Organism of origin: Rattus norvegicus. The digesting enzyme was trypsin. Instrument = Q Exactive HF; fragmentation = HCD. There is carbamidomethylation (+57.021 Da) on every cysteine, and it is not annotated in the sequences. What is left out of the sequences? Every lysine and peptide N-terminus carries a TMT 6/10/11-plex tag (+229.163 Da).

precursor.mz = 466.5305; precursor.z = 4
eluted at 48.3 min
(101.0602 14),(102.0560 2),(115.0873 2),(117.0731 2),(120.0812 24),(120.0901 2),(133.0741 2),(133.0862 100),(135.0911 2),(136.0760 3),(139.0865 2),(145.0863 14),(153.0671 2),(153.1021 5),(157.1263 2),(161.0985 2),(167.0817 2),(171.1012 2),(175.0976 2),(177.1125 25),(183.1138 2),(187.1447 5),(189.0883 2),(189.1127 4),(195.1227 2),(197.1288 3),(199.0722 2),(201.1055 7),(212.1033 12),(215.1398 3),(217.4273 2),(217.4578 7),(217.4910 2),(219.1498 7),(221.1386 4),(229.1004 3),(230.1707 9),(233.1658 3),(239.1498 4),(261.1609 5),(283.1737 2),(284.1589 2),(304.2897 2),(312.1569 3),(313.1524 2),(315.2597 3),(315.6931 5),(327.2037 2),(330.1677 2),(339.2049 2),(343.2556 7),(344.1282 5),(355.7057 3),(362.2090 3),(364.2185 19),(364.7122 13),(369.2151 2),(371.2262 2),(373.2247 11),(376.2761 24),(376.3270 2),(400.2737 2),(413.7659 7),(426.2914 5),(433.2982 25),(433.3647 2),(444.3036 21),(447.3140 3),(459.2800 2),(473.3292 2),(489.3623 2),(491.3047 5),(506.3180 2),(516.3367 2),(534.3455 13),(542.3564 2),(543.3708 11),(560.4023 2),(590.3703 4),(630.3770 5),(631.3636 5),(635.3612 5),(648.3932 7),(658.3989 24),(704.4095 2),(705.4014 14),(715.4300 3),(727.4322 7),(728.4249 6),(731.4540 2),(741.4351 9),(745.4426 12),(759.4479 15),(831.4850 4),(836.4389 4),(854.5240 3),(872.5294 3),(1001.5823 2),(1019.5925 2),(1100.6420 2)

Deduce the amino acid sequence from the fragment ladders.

The neutral mass is 1862.093 Da for the 4+ precursor at m/z 466.5305.

With water plus a proton (19.018) as the starting point, the y ladder from the C-terminus reads:
y1 376.2761: +357.2583 = K(+229.16)
y2 433.2982: +57.0221 = G
y3 534.3455: +101.0473 = T
y4 648.3932: +114.0477 = N
y5 745.4426: +97.0494 = P
Subtracting the last y ion from MH+: 1117.66 = an unread stretch

b ions, from the N-terminus, starting at a proton (1.007):
b1 343.2556: +342.2483 = L/I with the terminal +229.16
b2 444.3036: +101.0480 = T
b3 543.3708: +99.0672 = V
b4 658.3989: +115.0281 = D
b5 759.4479: +101.0490 = T
b6 872.5294: +113.0815 = L/I
b7 1019.5925: +147.0631 = F

From b 1019.5925, y 745.4426 and the neutral mass: 99.07 = V

Result: LTVDTIFVPNTGK, 1862.092 Da (calculated). The steps do not tell L from I, so the letters chosen there are not shown by the ladders.

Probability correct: 99%
Labelled peaks: 376.2761 = y1 | 433.2982 = y2 | 534.3455 = y3 | 648.3932 = y4 | 745.4426 = y5 | 373.2247 = y5^2 | 355.7057 = y11^4 | 343.2556 = b1 | 444.3036 = b2 | 543.3708 = b3 | 658.3989 = b4 | 759.4479 = b5 | 872.5294 = b6 | 1019.5925 = b7 | 516.3367 = y3-H2O | 630.3770 = y4-H2O | 631.3636 = y4-NH3 | 315.6931 = y4-H2O^2 | 727.4322 = y5-H2O | 364.2185 = y5-H2O^2 | 364.7122 = y5-NH3^2 | 426.2914 = b2-H2O | 741.4351 = b5-H2O | 854.5240 = b6-H2O | 1001.5823 = b7-H2O | 315.2597 = a1 | 731.4540 = a5 | 187.1447 = internal-TI-CO | 197.1288 = internal-VP | 212.1033 = internal-PN | 215.1398 = internal-TI | 233.1658 = internal-IF-CO | 261.1609 = internal-IF | 312.1569 = internal-DTI-H2O | 313.1524 = internal-PNT | 330.1677 = internal-DTI | 362.2090 = internal-TIF | 120.0812 = imm F | 230.1707 = tag ion